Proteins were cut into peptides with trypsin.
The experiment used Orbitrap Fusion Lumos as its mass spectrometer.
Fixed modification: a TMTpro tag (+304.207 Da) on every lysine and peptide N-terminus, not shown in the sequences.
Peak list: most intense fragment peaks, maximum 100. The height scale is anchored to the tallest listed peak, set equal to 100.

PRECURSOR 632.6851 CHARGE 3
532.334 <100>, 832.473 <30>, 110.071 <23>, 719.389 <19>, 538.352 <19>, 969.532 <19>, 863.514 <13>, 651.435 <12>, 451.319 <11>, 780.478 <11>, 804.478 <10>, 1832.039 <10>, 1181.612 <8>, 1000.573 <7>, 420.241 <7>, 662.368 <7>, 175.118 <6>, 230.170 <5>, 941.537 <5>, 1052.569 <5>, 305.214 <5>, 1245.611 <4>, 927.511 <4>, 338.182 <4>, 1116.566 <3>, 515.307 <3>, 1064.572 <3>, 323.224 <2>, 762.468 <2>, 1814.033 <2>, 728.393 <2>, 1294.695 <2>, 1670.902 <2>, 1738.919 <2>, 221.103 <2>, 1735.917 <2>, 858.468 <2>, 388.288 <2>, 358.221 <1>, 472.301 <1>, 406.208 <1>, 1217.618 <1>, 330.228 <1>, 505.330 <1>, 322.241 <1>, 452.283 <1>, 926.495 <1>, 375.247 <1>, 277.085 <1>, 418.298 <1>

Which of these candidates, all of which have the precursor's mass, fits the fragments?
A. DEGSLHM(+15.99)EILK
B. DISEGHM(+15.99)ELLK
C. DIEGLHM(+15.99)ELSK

C

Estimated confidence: 99%
Annotated peaks: 110.071 is H immonium; 277.085 is internal M(+15.99)E; 305.214 is whole tag; 420.241 is b1; 451.319 is y1; 505.330 is a2; 538.352 is y2; 651.435 is y3; 662.368 is b3; 719.389 is b4; 762.468 is y4-H2O; 780.478 is y4; 804.478 is a5; 832.473 is b5; 863.514 is y5-CH4SO; 927.511 is y5; 941.537 is a6; 969.532 is b6; 1000.573 is y6-CH4SO; 1052.569 is b7-CH4SO; 1064.572 is y6; 1116.566 is b7; 1181.612 is b8-CH4SO; 1217.618 is a8; 1245.611 is b8; 1294.695 is b9-CH4SO